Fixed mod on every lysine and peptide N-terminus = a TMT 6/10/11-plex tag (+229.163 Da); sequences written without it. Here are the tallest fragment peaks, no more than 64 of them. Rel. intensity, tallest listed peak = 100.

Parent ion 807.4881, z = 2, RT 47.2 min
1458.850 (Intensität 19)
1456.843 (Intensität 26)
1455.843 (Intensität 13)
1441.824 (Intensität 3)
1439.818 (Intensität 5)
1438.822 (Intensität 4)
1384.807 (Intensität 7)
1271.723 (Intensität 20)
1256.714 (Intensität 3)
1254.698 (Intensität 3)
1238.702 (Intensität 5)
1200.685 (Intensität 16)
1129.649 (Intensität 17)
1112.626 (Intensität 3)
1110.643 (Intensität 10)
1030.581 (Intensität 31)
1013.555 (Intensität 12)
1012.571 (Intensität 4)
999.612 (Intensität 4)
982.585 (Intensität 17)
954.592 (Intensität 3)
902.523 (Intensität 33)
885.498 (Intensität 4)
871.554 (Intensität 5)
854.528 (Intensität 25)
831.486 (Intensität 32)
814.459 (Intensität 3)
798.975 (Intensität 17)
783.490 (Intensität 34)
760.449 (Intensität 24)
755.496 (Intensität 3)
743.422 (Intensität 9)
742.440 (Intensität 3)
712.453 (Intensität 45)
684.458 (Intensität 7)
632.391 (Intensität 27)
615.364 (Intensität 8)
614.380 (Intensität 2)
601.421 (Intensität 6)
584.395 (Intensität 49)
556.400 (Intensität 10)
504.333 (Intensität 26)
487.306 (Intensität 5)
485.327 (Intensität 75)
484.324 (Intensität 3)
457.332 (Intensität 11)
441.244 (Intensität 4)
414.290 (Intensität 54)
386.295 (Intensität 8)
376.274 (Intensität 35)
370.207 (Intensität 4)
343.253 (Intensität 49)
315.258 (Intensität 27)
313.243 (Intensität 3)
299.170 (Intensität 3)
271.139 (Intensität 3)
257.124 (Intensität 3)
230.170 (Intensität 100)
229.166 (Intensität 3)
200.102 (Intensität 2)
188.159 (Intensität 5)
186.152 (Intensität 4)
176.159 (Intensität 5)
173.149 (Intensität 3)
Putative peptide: LAAVQAAQQQK
Match confidence: 99%
PTMs: only the fixed ones; Theoretical neutral mass: 1612.9666 Da; Precursor error: -3.1 ppm; Share of listed intensity explained: 87%; Cleavages seen: 10 of 10; From protein: Holocarboxylase synthetase, isoform C (Hcs, A0A0B4LGM5); Position in protein: 371-381; Taxon: Drosophila melanogaster; Order not fixed by the main ion series: none
Peaks accounted for:
* 200.102 = int. QA
* 230.170 = cleaved tag
* 257.124 = int. QQ
* 271.139 = int. QAA
* 299.170 = int. AVQ
* 315.258 = a1
* 343.253 = b1
* 370.207 = int. AAVQ
* 376.274 = y1
* 386.295 = a2
* 414.290 = b2
* 457.332 = a3
* 485.327 = b3
* 487.306 = y2-NH3
* 504.333 = y2
* 556.400 = a4
* 584.395 = b4
* 614.380 = y3-H2O
* 615.364 = y3-NH3
* 632.391 = y3
* 684.458 = a5
* 712.453 = b5
* 742.440 = y4-H2O
* 743.422 = y4-NH3
* 755.496 = a6
* 760.449 = y4
* 783.490 = b6
* 798.975 = precursor-NH3^2
* 814.459 = y5-NH3
* 831.486 = y5
* 854.528 = b7
* 885.498 = y6-NH3
* 902.523 = y6
* 954.592 = a8
* 982.585 = b8
* 1013.555 = y7-NH3
* 1030.581 = y7
* 1110.643 = b9
* 1112.626 = y8-NH3
* 1129.649 = y8
* 1200.685 = y9
* 1238.702 = b10
* 1254.698 = y10-NH3
* 1271.723 = y10

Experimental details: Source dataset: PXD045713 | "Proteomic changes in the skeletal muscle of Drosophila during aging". Sample source (organism): Drosophila melanogaster. Sample conditions: run type: fraction series; strain: w1118; material: thorax (skeletal muscle), male; mixed conditions: age 1 week and 8 weeks; fraction: 5. The enzyme used for digestion was trypsin. The measurements used Orbitrap Fusion as the mass spectrometer and HCD for fragmentation.